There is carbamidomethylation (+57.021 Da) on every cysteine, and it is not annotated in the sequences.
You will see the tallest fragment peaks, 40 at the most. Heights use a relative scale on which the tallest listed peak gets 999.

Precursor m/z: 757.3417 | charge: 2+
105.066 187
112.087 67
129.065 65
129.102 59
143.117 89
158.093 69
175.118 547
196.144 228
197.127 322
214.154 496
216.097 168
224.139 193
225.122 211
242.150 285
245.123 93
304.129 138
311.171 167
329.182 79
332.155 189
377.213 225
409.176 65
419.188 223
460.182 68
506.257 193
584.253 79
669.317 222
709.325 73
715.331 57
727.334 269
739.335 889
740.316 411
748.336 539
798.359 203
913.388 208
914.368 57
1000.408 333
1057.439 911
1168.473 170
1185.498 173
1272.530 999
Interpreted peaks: 175.118 = y1 +R, 377.213 = y3 +TT, 506.257 = y4 +E, 669.317 = y5 +Y, 798.359 = y6 +E, 913.388 = y7 +D, 1057.439 = y9 +GS, 1185.498 = y10 +Q, 1272.530 = y11 +S, 242.150 = b2 +QL, 329.182 = b3 +S, 158.093 = y1-NH3, 1168.473 = y10-NH3, 584.253 = y10-H2O++, 224.139 = b2-H2O, 225.122 = b2-NH3, 311.171 = b3-H2O, 214.154 = a2, 748.336 = precursor-H2O++, 216.097 = internal SQ, 112.087 = imm R-NH3
Best hit: QLSQGSDEYETTR 0.99
Protein's organism: Mus musculus

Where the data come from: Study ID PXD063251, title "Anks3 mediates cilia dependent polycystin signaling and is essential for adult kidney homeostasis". Source organism: Mus musculus. The sample: strain: Pkd1 flox/flox; Pax8rtTA; TetOCre; material: primary kidney cell culture; extract: anti-Anks3 immunoprecipitate, 75 kDa gel band. enzyme=trypsin. Acquisition was done on Q Exactive Plus.